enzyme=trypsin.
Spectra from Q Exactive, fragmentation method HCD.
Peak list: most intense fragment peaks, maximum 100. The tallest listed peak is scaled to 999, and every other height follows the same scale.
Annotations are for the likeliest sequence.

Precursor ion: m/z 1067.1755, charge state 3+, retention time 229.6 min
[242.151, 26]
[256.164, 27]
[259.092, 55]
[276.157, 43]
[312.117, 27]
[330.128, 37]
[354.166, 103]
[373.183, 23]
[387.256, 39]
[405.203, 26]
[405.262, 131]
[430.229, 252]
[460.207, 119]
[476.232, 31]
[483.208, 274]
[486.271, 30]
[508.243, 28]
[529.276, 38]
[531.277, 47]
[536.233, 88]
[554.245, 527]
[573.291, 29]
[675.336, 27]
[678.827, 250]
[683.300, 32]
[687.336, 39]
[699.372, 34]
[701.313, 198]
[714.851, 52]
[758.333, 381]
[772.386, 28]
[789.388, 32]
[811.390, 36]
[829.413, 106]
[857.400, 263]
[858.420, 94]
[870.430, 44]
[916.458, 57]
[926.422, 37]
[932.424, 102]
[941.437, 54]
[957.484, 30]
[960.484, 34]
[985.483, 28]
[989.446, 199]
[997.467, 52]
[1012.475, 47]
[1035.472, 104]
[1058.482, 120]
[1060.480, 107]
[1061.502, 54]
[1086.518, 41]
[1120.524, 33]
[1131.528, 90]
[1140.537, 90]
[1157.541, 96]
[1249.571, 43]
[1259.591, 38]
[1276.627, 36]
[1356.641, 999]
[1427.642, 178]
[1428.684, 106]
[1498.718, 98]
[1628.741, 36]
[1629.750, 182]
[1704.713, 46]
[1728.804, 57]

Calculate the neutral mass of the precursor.
Evaluating 3 × (m/z − 1.00728) gives 3198.505 Da.

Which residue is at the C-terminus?
Residue: lysine (K).

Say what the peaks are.
mz,ion
276.157,y2 +EK
405.203,y3 +E
476.232,y4 +A
932.424,y10
989.446,y11 +G
1060.480,y12 +A
1131.528,y13 +A
1259.591,y15 +GA
1356.641,y16 +P
678.827,y16^2
1498.718,y18 +AA
1629.750,y19 +M
1728.804,y20 +V
354.166,b3 +[-17.0265]-QIE
483.208,b4 +E
554.245,b5 +A
701.313,b6 +F
758.333,b7 +G
857.400,b8 +V
1086.518,b11 +SAA
1157.541,b12 +A
536.233,b5-H2O
683.300,b6-H2O
926.422,b9-H2O
997.467,b10-H2O
1140.537,b12-NH3
829.413,a8
1061.502,parent-NH3^3
256.164,internal GVV
259.092,internal EE
312.117,internal EEA-H2O
330.128,internal EEA

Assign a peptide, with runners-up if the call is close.
* [-17.0265]-QIEEAFGVSAAASAGVVMAAPGAAAGGGGGEVAEEK (prob. 99%)

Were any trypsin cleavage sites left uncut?
No site was missed.

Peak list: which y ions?
y2, y3, y4, y10, y11, y12, y13, y15, y16, y18, y19 and y20.

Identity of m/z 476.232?
m/z 476.232, ion y4, the last 4 residues (AEEK), charge 1+.